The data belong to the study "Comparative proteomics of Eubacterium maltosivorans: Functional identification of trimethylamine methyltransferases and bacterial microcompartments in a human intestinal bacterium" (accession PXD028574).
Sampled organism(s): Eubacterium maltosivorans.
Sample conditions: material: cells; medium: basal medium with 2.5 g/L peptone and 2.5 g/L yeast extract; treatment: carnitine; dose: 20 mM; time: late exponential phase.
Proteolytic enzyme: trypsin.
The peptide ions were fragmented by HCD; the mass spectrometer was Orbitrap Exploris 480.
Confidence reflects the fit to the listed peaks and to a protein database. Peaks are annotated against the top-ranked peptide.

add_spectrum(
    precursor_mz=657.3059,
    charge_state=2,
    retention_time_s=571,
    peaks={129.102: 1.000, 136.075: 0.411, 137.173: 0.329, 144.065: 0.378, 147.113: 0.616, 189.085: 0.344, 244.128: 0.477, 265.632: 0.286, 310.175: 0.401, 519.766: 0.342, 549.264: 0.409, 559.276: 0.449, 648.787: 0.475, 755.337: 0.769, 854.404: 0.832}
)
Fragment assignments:
mz,ion
147.113,y1
310.175,y2
755.337,y6
854.404,y7
549.264,y9^2
559.276,b5
129.102,y1-H2O
189.085,a2
648.787,precursor-NH3^2
244.128,internal DK
136.075,immonium Y
Peptide call: DTDKVMNEAYK
How sure: 99%
Molecular formula: C55H88N14O21S
Monoisotopic mass: 1312.5969 Da
Explained intensity: 82%
Precursor neutral mass: 1312.597 Da